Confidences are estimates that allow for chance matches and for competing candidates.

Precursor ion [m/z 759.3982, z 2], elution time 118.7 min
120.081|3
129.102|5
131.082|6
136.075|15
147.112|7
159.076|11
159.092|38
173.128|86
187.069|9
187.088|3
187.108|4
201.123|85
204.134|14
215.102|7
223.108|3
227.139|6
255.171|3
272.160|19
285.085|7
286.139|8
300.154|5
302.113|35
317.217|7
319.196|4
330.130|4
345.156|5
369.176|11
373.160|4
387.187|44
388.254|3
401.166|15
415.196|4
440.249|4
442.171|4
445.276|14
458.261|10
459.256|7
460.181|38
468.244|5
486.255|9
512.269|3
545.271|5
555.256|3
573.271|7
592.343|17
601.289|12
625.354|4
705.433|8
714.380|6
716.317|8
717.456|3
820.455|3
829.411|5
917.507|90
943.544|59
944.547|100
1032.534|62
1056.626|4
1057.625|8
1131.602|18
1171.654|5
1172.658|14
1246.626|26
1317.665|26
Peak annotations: y1 +K = 147.112; y2 +G = 204.134; y3 +I = 317.217; y4 +A = 388.254; y5 +G = 445.276; y6 +F = 592.343; y7 +I = 705.433; y8 +D = 820.455; y9 +P = 917.507; y9(2+) = 459.256; y10 +D = 1032.534; y11 +V = 1131.602; y12 +D = 1246.626; y13 +A = 1317.665; b2 +SL = 201.123; b3 +A = 272.160; b4 +D = 387.187; b5 +V = 486.255; y1-H2O = 129.102; y2-NH3 = 187.108; b4-H2O = 369.176; b5-H2O = 468.244; a2 = 173.128; a5 = 458.261; int. AD-CO = 159.076; int. AD = 187.069; int. DV = 215.102; int. ADV = 286.139; int. LAD = 300.154; int. DVD = 330.130; int. ADVD = 401.166; F immonium = 120.081
Putative peptide: SLADVDPDIFGAIGK (99%)
Formula: C68H108N16O23
Precursor error: +3.0 ppm
Share of listed intensity explained: 60%
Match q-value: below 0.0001
Precursor neutral mass: 1516.782 Da
Order not shown by the fragments: S1-L2

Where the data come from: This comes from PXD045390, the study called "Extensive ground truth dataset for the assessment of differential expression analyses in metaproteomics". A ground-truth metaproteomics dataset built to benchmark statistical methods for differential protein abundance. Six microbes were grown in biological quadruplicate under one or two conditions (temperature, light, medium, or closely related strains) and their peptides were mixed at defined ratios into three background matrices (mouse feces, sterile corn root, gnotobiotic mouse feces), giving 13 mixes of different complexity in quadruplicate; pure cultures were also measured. Protein cleavage by trypsin. Acquisition: HCD on Orbitrap Exploris 480.